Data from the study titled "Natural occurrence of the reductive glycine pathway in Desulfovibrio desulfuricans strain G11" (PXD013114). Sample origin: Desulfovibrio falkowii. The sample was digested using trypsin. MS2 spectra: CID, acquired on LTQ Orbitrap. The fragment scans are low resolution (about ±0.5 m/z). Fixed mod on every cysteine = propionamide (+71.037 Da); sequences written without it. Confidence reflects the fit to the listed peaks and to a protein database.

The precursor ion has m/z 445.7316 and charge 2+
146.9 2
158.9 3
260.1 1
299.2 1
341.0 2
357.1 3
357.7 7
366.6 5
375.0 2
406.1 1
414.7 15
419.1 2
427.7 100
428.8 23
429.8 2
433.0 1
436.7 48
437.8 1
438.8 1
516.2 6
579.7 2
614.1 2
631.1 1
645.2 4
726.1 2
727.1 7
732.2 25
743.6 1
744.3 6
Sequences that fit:
1. GTSEANAIK (0.99)
Modified residues: none; Chemical formula: C36H63N11O15; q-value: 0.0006; Source protein: ABC transporter substrate-binding protein (Defa_04420, A0ABQ0E5D5); Taxon: Desulfovibrio falkowii; Residues whose order the peaks leave open: G1-T2, A5-A7
Marked peaks: 146.9 -> y1, 516.2 -> y5, 645.2 -> y6, 732.2 -> y7, 366.6 -> y7(2+), 158.9 -> b2, 375.0 -> b4, 631.1 -> b7, 744.3 -> b8, 357.7 -> y7-18(2+), 357.1 -> b4-18, 614.1 -> b7-17, 727.1 -> b8-17, 436.7 -> parent-18(2+)